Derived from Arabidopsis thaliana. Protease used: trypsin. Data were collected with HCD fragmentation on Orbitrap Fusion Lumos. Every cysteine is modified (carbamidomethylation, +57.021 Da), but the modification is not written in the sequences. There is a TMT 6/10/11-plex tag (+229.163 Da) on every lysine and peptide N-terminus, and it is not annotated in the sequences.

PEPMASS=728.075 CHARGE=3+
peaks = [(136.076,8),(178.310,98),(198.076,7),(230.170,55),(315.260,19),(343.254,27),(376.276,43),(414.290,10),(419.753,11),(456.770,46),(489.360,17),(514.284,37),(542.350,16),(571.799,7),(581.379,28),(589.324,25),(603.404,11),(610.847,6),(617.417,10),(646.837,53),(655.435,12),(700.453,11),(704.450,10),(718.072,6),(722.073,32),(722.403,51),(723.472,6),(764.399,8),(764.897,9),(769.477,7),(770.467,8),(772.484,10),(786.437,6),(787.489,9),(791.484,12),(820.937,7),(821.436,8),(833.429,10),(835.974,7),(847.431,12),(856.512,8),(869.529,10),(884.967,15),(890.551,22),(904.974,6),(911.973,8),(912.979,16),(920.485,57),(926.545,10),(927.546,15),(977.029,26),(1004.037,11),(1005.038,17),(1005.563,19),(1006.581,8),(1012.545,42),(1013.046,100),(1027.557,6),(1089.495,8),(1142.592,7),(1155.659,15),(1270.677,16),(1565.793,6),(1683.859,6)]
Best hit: IAQLNSAIDDVSSQLK + a sodium ion in place of a proton (+21.982 Da) (site open) (prob. 90%)
Observed mass: 2181.203 Da
What each peak is:
mz,ion
230.170,cleaved tag
315.260,a1
343.254,b1
376.276,y1
414.290,b2
489.360,y2
514.284,y7 2+
542.350,b3
571.799,y8 2+
617.417,y3
655.435,b4
704.450,y4
722.073,precursor-H2O 3+
722.403,precursor-NH3 3+
764.399,y12 2+
764.897,y12 2+ 13C
769.477,b5
791.484,y5
820.937,y13 2+
821.436,y13 2+ 13C
856.512,b6
884.967,y14 2+
890.551,y6
911.973,y15-NH3 2+
920.485,y15 2+
927.546,b7
1027.557,y7
1142.592,y8
1155.659,b9
1565.793,b13